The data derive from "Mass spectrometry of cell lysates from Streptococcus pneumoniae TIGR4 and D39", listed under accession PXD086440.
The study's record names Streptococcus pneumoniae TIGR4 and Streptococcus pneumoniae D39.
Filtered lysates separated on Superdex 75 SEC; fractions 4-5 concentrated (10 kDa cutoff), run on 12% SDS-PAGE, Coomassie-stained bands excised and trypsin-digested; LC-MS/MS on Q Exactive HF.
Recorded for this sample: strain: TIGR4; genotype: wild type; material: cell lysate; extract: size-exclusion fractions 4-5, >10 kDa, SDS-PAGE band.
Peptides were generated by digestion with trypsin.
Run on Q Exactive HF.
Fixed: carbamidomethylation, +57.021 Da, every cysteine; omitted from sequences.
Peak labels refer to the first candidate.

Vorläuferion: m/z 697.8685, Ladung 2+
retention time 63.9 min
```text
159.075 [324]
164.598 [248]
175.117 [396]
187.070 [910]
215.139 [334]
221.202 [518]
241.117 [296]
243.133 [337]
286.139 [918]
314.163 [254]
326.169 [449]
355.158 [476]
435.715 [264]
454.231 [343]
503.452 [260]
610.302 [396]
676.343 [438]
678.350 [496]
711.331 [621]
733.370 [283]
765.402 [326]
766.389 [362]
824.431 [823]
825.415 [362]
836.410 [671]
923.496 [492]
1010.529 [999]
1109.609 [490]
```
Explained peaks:
a2	159.08
y1	175.12
b2	187.07
IT internal	215.14
b3	286.14
b5-H2O	454.23
y5	610.30
y6	711.33
y7	824.43
y8	923.50
y9	1010.53
y10	1109.61
Call: DAVVSVITYSANR (confident, 99%)
Modified residues: none
Intensity explained: 54%
Cleavages seen: 8 of 12
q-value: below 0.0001
Protein: Serine protease (SPD_2068, A0A0H2ZQD7)
Order not fixed by the main ion series: D1-A2, Y9-N12